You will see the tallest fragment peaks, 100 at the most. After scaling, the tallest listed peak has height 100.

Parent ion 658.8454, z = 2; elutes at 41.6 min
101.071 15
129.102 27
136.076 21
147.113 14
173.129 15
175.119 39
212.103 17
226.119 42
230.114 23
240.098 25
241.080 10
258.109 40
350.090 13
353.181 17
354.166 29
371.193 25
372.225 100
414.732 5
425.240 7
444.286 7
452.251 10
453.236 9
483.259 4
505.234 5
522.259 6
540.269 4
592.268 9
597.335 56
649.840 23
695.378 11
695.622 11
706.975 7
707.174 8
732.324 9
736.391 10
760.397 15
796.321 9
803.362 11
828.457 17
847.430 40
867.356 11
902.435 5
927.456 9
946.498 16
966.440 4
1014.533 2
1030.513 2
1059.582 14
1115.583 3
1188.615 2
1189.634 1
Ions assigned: 147.113 [y1+ +K]; 372.225 [y3+ +PQ]; 597.335 [y5+ +PQ]; 760.397 [y6+ +Y]; 847.430 [y7+ +S]; 946.498 [y8+ +V]; 1059.582 [y9+ +L]; 1188.615 [y10+ +E]; 258.109 [b2+ +QE]; 371.193 [b3+ +L]; 129.102 [y1-H2O+]; 483.259 [y4-NH3+]; 240.098 [b2-H2O+]; 241.080 [b2-NH3+]; 353.181 [b3-H2O+]; 354.166 [b3-NH3+]; 452.251 [b4-H2O+]; 453.236 [b4-NH3+]; 540.269 [b5-NH3+]; 927.456 [b8-H2O+]; 101.071 [a1+]; 230.114 [a2+]; 649.840 [precursor-H2O++]; 226.119 [int(PQ)]; 136.076 [imm. Y]
Top candidate: QELVSYPQPQK (prob. 99%)
PTMs: none; Molecular formula: C59H93N15O19; Precursor mass error: -0.7 ppm; Intensity explained: 71%; Bonds covered: 8 of 10; Protein: RNA binding motif protein 6 (Rbm6, S4R1W5); Protein positions: 568-578

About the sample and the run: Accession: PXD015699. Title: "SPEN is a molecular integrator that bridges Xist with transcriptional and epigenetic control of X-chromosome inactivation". The analysed material came from Mus musculus. Experimental condition: material: nuclear extract; extract: GFP-trap immunoprecipitate. The peptides result from digestion with trypsin. The mass spectrometer used was Q Exactive HF-X, with HCD as the fragmentation method.